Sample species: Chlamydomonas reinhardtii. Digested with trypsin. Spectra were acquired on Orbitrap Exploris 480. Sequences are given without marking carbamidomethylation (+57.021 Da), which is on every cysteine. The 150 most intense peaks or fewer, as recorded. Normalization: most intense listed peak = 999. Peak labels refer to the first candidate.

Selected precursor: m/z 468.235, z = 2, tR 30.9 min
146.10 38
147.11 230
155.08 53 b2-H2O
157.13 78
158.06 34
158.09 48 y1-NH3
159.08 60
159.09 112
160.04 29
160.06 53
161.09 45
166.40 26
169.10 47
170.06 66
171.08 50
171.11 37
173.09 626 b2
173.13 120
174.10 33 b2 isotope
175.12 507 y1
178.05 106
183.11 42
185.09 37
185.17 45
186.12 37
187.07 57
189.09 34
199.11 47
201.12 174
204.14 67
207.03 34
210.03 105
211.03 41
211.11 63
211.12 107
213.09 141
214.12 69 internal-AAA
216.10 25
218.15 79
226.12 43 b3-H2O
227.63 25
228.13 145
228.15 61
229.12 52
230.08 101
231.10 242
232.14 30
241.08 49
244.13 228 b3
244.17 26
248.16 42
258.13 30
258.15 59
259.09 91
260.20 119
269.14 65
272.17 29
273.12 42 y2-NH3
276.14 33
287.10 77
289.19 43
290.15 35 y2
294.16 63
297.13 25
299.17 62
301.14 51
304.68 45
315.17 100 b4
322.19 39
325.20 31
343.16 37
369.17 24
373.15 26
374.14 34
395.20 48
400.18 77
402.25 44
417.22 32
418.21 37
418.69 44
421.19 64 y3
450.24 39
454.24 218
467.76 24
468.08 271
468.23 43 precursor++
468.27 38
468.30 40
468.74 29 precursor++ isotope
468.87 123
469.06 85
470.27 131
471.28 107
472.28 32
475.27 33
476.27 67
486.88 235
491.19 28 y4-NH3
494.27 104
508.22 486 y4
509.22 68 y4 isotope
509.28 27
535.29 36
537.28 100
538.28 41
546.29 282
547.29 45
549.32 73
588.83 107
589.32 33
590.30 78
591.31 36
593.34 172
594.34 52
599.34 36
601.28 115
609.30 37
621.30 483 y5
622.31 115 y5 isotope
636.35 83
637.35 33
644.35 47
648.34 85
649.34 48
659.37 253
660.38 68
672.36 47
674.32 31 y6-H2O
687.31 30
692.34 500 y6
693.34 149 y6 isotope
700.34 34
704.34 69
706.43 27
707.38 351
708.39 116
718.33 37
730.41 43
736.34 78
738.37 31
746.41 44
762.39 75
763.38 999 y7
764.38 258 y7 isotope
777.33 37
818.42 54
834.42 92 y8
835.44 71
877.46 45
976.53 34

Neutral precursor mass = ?
Multiplying (m/z − 1.00728) by 2 gives a neutral mass of 934.455 Da.

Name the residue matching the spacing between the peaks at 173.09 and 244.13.
The difference is 71.04, which corresponds to alanine (A), residue mass 71.04.

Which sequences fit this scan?
TAAALSMDR
Estimated confidence: 99%
Competing matches: none found

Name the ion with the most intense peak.
The signal at m/z 763.38 corresponds to y7, namely the last 7 residues (AALSMDR), charge 1+.

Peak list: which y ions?
y1, y2, y3, y4, y5, y6, y7 and y8.

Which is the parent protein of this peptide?
Uncharacterized protein (CHLRE_04g225900v5, A8IT75), residues 96 to 104.

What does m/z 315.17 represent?
m/z 315.17 corresponds to b4, i.e. the first 4 residues (TAAA), charge 1+.